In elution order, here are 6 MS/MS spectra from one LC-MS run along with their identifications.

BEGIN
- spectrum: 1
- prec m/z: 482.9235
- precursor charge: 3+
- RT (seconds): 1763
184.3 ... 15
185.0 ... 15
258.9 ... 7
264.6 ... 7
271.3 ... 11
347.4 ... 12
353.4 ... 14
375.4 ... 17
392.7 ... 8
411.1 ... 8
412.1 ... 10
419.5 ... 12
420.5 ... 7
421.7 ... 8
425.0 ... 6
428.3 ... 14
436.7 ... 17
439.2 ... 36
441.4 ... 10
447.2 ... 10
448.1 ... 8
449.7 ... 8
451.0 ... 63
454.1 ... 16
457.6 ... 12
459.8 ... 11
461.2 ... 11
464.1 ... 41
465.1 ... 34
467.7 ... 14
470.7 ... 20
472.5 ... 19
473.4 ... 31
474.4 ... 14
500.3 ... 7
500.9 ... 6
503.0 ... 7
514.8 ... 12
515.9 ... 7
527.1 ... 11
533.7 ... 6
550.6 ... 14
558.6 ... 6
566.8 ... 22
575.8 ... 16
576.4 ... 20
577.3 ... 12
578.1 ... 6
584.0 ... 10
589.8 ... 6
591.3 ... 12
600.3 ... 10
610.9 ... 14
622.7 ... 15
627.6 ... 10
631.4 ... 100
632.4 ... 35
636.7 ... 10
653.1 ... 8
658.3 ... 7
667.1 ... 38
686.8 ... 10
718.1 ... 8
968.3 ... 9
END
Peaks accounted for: 347.4 (y3) | 591.3 (y5) | 503.0 (y8^2) | 566.8 (y9^2) | 631.4 (y10^2) | 667.1 (y11^2) | 185.0 (b2) | 428.3 (b7^2) | 550.6 (b9^2) | 636.7 (b11^2) | 461.2 (y4-NH3) | 627.6 (b11-H2O^2)
Interpretation: LAEQRQELMTAR as its M+1 isotope - 99%

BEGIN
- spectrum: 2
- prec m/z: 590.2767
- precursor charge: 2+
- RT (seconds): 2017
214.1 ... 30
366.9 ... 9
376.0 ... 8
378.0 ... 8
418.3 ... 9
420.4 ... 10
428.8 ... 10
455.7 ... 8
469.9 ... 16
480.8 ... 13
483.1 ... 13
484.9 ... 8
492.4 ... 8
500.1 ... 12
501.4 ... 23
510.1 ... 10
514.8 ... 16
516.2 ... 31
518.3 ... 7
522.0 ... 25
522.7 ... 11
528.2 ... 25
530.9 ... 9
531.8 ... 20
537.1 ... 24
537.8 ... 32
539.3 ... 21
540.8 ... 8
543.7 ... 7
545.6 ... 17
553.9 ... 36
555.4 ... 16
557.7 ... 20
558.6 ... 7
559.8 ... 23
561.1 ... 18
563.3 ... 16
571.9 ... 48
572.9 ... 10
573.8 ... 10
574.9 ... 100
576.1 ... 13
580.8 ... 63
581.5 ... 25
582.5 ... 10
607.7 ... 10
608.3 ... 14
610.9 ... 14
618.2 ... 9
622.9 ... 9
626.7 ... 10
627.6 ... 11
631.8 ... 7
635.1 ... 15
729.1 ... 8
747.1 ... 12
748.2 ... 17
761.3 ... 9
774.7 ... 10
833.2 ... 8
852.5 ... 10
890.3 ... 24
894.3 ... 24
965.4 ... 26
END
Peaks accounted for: 618.2 (y5) | 894.3 (y7) | 965.4 (y8) | 214.1 (b2) | 761.3 (b7) | 890.3 (b8) | 580.8 (precursor-H2O^2)
Interpretation: NVAFEEAENR as its M+1 isotope - 99%

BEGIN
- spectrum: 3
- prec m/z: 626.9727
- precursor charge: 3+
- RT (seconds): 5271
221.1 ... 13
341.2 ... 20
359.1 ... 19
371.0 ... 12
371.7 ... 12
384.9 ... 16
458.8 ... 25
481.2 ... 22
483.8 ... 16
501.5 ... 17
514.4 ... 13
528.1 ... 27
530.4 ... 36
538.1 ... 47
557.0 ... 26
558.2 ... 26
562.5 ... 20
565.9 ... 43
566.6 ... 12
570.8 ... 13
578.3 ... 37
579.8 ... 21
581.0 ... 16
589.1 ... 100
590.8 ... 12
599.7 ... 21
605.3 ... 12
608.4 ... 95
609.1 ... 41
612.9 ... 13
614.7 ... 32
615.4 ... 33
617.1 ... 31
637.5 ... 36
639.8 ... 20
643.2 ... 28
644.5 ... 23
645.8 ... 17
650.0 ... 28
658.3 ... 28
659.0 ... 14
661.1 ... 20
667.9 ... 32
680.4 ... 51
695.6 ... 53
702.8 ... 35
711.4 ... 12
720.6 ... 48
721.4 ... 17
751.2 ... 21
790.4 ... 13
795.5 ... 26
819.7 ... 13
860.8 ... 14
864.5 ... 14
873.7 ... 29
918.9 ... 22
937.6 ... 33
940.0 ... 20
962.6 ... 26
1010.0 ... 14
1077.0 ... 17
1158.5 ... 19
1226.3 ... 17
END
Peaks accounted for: 359.1 (y3) | 605.3 (y5) | 458.8 (y8^2) | 609.1 (y11^2) | 790.4 (b6) | 962.6 (b8) | 530.4 (b9^2) | 1158.5 (b10) | 579.8 (b10^2) | 637.5 (b11^2) | 702.8 (b12^2) | 514.4 (b4-H2O) | 570.8 (b10-H2O^2) | 341.2 (a3 or y3-H2O)
Interpretation: VLRYEEDGPVDMDALR as its M+1 isotope - 99%

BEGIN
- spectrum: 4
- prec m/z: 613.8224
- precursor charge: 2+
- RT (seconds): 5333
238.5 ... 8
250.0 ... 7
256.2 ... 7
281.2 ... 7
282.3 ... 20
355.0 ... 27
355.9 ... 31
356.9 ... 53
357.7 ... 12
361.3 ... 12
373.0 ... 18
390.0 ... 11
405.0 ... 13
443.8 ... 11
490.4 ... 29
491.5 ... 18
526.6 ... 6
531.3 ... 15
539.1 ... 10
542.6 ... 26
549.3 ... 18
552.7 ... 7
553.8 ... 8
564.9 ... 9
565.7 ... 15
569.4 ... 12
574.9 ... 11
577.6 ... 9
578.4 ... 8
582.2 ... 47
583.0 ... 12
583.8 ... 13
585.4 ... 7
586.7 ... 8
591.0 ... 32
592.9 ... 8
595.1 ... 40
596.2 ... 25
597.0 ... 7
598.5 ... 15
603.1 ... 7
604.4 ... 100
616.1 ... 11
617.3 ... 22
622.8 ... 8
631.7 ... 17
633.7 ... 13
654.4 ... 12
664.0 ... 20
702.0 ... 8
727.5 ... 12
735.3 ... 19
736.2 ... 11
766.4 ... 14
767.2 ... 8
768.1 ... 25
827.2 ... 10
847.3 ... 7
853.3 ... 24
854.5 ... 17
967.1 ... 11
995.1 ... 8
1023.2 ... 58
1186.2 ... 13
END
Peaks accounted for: 361.3 (y3) | 490.4 (y4) | 603.1 (y5) | 766.4 (y6) | 853.3 (y7) | 1023.2 (y9) | 373.0 (b4) | 256.2 (y2-H2O) | 553.8 (y10-H2O^2) | 355.0 (b4-H2O) | 847.3 (b8-H2O) | 604.4 (precursor-H2O^2) | 767.2 (y6 13C)
Interpretation: TTGLSYLESVR as its M+1 isotope - 99%

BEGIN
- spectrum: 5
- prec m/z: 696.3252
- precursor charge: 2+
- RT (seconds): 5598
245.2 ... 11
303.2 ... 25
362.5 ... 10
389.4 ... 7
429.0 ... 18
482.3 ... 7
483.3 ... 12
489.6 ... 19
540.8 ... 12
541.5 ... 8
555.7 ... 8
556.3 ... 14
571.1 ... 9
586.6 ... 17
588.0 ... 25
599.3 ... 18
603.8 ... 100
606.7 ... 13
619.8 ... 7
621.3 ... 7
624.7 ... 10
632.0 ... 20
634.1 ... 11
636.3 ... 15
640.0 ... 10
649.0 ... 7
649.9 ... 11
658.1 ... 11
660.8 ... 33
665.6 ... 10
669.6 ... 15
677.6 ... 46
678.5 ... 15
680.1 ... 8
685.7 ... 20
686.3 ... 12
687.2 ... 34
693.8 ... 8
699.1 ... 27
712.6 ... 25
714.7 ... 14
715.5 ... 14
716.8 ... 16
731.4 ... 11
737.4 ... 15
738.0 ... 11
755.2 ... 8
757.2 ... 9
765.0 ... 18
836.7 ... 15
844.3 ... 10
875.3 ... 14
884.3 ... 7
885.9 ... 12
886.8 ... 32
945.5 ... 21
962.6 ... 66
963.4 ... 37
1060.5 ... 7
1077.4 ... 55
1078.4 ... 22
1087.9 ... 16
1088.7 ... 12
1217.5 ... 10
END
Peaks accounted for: 303.2 (y3) | 636.3 (y5) | 962.6 (y8) | 1077.4 (y9) | 603.8 (y10^2) | 660.8 (y11^2) | 429.0 (b4) | 755.2 (b7) | 945.5 (y8-NH3) | 737.4 (b7-H2O) | 884.3 (b8-H2O) | 687.2 (precursor-H2O^2) | 963.4 (y8 13C) | 1078.4 (y9 13C)
Interpretation: ALEDPNDFWGAR as its M+1 isotope - 99%

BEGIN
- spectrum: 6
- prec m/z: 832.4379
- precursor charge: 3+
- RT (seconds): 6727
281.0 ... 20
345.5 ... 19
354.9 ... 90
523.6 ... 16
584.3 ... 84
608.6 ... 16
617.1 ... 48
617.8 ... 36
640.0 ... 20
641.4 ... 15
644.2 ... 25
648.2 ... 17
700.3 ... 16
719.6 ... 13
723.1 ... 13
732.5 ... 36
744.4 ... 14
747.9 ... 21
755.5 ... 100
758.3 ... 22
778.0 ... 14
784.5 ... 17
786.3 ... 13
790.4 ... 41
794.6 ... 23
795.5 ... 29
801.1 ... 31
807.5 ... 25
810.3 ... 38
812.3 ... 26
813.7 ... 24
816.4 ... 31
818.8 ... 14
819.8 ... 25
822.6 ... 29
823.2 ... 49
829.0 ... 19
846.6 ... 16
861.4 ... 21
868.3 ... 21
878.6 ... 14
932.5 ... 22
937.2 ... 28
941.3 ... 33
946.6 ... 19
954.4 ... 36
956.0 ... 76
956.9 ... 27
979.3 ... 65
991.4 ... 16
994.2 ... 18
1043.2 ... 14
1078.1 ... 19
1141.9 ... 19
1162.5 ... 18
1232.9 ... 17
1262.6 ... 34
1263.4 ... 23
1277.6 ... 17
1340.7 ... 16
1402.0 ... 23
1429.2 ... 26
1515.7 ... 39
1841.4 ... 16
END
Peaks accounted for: 584.3 (y5) | 816.4 (y7) | 979.3 (y8) | 617.1 (y11^2) | 818.8 (y14^2) | 941.3 (y16^2) | 732.5 (y19^3) | 1141.9 (y20^2) | 1262.6 (b11) | 1515.7 (b14) | 758.3 (b14^2) | 956.0 (b17^2) | 700.3 (b13-NH3^2 or b13-H2O^2) | 1263.4 (b11 13C)
Interpretation: VLSQGEFPEKFPGVYMTPAQLR as its M+1 isotope - 85% / another sequence or form - 15%

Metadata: The sample is from Desulfovibrio falkowii. The sample: strain: G11 (DSM 7057); material: cells; medium: heterotrophic (acetate/H2/CO2/sulphate); time: late exponential phase. Digestion enzyme: trypsin. MS instrument: LTQ Orbitrap | fragmentation: CID. MS2 resolution: low (0.5 m/z tolerance).